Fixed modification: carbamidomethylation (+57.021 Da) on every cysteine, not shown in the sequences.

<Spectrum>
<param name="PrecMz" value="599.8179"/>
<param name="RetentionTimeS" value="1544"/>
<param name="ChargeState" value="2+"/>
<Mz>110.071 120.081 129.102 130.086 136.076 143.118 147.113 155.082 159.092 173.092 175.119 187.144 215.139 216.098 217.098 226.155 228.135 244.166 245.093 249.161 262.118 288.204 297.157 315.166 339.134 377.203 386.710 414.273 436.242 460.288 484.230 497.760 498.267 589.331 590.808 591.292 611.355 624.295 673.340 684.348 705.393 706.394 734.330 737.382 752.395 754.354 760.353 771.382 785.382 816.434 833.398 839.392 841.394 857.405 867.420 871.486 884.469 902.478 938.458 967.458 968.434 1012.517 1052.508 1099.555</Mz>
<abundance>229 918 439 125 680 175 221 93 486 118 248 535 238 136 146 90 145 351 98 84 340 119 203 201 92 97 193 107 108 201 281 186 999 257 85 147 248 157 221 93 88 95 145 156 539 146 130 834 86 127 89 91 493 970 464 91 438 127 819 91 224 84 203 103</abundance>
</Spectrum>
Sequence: VSQICLPPER, probability 0.99
Chemical formula: C51H87N15O16S
Calculated monoisotopic mass: 1197.6176 Da
Matched intensity: 23%
Cleavages seen: 7 of 9
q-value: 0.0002
Precursor neutral mass: 1197.621 Da
Matched peaks: 175.119 y1, 297.157 b3-H2O, 315.166 b3, 497.760 y8-H2O^2, 498.267 y4, 590.808 precursor-H2O^2, 611.355 y5, 754.354 y6-NH3, 771.382 y6, 884.469 y7, 1012.517 y8, 1099.555 y9

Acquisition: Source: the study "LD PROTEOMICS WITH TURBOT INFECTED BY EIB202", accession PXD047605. Taxonomy: Scophthalmus maximus. The sample: material: liver lipid droplets; time: 48 hours post-injection; treatment: PBS injection (control). Proteins were subjected to digestion with trypsin. Instrument and fragmentation method: Q Exactive HF, HCD.